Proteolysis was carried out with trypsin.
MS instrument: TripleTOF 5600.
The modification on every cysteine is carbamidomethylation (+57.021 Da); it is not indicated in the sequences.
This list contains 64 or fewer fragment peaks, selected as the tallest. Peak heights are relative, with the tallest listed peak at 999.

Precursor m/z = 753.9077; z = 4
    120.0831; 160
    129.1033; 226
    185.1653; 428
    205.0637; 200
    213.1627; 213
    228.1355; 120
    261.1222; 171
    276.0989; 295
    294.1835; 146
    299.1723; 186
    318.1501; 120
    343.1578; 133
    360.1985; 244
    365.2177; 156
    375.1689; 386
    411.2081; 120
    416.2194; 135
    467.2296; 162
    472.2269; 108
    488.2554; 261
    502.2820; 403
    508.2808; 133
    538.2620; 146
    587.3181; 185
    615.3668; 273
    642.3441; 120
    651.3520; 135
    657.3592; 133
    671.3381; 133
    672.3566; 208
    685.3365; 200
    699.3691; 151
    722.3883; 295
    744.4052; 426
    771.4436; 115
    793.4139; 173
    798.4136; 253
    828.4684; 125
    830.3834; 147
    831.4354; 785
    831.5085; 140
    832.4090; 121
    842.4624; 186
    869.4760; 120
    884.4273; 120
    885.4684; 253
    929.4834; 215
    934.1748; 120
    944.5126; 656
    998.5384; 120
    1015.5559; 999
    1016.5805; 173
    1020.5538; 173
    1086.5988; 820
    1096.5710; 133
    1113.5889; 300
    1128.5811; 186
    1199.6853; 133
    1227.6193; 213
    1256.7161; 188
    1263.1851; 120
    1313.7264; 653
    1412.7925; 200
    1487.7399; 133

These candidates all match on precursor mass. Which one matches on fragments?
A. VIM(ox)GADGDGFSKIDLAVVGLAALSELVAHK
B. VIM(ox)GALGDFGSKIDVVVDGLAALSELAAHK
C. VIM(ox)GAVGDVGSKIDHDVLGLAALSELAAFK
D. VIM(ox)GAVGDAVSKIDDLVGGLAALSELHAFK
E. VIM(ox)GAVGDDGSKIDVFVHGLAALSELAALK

VIM(ox)GAVGDAVSKIDDLVGGLAALSELHAFK, choice D. A count of matched b and y ions gives 6 for A, 6 for B, 11 for C, 25 for D and 7 for E.

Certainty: 0.99
Fragment annotation: 120.0831 (immonium F), 129.1033 (y1-H2O), 185.1653 (a2), 205.0637 (int. M(ox)G), 213.1627 (b2), 228.1355 (int. GAV), 294.1835 (y2), 299.1723 (int. GGLA), 318.1501 (int. IM(ox)G), 360.1985 (b3), 365.2177 (y3), 375.1689 (int. M(ox)GAV), 416.2194 (y7++), 467.2296 (int. SELH), 488.2554 (b5), 502.2820 (y4), 508.2808 (y9++), 587.3181 (b6), 615.3668 (y5), 657.3592 (y13++), 744.4052 (y6), 831.4354 (y7), 842.4624 (y25+++), 869.4760 (y17-H2O++), 929.4834 (b10), 934.1748 (y28+++), 944.5126 (y8), 998.5384 (y9-NH3), 1015.5559 (y9), 1086.5988 (y10), 1199.6853 (y11), 1256.7161 (y12), 1263.1851 (y25++), 1313.7264 (y13), 1412.7925 (y14), 1487.7399 (b15)